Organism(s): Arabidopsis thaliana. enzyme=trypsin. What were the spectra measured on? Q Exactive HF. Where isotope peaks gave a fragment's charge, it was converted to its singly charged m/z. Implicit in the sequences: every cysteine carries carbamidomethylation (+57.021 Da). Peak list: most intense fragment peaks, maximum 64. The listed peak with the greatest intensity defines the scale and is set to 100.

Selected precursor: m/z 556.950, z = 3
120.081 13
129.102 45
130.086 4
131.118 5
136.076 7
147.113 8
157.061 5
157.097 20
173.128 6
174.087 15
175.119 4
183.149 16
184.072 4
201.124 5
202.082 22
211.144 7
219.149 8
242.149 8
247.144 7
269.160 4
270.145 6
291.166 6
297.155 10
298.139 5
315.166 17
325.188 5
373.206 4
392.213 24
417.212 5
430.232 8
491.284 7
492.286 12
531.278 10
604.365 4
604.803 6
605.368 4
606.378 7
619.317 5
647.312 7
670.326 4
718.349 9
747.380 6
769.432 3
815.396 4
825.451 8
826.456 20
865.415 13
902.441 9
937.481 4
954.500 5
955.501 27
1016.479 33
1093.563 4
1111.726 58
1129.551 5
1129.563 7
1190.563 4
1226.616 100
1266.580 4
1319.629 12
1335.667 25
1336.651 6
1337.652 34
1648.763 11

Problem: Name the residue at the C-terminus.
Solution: It is lysine (K).

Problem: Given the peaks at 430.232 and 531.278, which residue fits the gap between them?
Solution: A gap of 101.046 fits threonine (T), residue mass 101.048.

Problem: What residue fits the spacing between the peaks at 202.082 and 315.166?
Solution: The spacing of 113.084 matches leucine or isoleucine (L/I), whose residue mass is 113.084.

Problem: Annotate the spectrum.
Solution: 147.113 y1+; 373.206 y3+; 430.232 y4+; 531.278 y5+; 815.396 y7+; 902.441 y8+; 1016.479 y9+; 1129.563 y10+; 1226.616 y11+; 202.082 b2+; 315.166 b3+; 129.102 y1-H2O+; 130.086 y1-NH3+; 604.803 y11-H2O++; 1336.651 y12-H2O+; 1337.652 y12-NH3+; 184.072 b2-H2O+; 297.155 b3-H2O+; 298.139 b3-NH3+; 174.087 a2+; 173.128 int SL-CO; 183.149 int PL-CO; 201.124 int SL; 211.144 int PL; 242.149 int LQ; 325.188 int PLN; 120.081 imm(F)

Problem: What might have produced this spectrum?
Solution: NSLQPLNSFHTGPEK
Match confidence: secure

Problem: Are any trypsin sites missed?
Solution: Missed cleavages: none.